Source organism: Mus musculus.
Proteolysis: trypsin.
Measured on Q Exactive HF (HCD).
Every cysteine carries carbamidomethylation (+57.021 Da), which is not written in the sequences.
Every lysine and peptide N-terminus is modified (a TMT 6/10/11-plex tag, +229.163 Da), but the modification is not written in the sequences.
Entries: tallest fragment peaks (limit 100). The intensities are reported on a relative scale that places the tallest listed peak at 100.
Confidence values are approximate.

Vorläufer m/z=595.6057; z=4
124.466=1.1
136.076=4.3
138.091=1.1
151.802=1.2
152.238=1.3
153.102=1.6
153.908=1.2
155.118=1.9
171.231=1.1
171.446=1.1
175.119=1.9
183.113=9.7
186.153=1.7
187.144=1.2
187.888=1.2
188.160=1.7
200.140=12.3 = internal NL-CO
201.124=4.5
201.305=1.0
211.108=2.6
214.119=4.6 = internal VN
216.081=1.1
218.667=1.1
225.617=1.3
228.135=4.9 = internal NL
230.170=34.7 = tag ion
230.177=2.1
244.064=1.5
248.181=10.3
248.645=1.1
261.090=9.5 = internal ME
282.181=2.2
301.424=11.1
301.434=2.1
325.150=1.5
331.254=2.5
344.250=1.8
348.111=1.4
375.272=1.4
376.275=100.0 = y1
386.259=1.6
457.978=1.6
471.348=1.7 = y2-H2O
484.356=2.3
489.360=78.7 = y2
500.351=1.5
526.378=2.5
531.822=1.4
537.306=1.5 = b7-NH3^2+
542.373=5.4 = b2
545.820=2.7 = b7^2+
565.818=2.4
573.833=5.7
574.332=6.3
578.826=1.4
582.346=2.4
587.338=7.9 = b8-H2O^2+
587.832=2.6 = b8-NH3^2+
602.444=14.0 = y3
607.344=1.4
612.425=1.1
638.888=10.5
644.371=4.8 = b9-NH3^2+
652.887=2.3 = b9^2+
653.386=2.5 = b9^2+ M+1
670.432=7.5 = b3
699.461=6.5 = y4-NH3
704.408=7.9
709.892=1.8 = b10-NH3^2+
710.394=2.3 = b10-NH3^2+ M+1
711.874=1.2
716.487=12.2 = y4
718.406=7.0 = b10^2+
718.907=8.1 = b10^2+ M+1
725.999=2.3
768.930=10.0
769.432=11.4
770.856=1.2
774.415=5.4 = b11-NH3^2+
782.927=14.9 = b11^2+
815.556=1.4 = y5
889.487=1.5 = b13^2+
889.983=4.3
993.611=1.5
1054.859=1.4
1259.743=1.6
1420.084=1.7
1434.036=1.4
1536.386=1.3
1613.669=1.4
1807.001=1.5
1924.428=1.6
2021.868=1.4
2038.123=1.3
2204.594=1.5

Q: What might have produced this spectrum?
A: RRQPPPETIMEVNLLK - almost certain, 99%

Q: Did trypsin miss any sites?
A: Missed cleavages: 2; C-terminal to R1 and R2.